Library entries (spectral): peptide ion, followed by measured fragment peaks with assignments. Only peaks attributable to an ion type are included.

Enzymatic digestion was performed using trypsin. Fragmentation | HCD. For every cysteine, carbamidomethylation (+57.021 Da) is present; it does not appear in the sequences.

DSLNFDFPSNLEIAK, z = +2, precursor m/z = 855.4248
[871.490] 100 y8 / [1018.562] 46 y9 / [1133.587] 43 y10 / [298.141] 36 b3-H2O / [228.135] 26 int. LN / [541.265] 26 int. PSNLE / [1280.641] 20 y11 / [203.067] 17 b2 / [262.120] 15 int. NF / [654.345] 14 int. PSNLEI /
[577.264] 14 b5 / [430.191] 13 b4 / [218.151] 13 y2 / [234.123] 12 int. NF-CO / [377.147] 12 int. NFD / [316.152] 12 b3 / [1394.696] 11 y12 / [263.104] 11 int. FD / [201.124] 11 y2-NH3 / [460.276] 10 y4 /
[175.071] 10 a2 / [299.138] 10 int. PSN / [331.234] 8 y3 / [573.367] 7 y5 / [687.407] 7 y6 / [315.170] 6 int. SLN
Confidence: near certain, 99%

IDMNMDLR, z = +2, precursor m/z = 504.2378
[894.379] 100 y7 / [288.204] 87 y2 / [779.354] 78 y6 / [201.124] 56 a2 / [229.118] 42 b2 / [648.316] 41 y5 / [175.119] 25 y1 / [534.272] 21 y4 / [631.293] 11 y5-NH3 / [403.230] 10 y3
Confidence: near certain, 99%

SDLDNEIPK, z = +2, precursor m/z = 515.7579
[244.166] 100 y2 / [147.113] 52 y1 / [129.103] 37 y1-H2O / [715.363] 35 y6 / [203.067] 31 b2 / [175.072] 30 a2 / [770.316] 27 b7-NH3 / [828.448] 22 y7 / [359.120] 21 int. DNE / [472.204] 19 int. LDNE /
[130.086] 19 y1-NH3 / [201.124] 13 int. DL-CO / [600.336] 12 y5 / [226.156] 11 y2-H2O / [244.096] 11 int. NE / [357.180] 7 int. NEI / [229.118] 6 int. DL
Confidence: near certain, 99%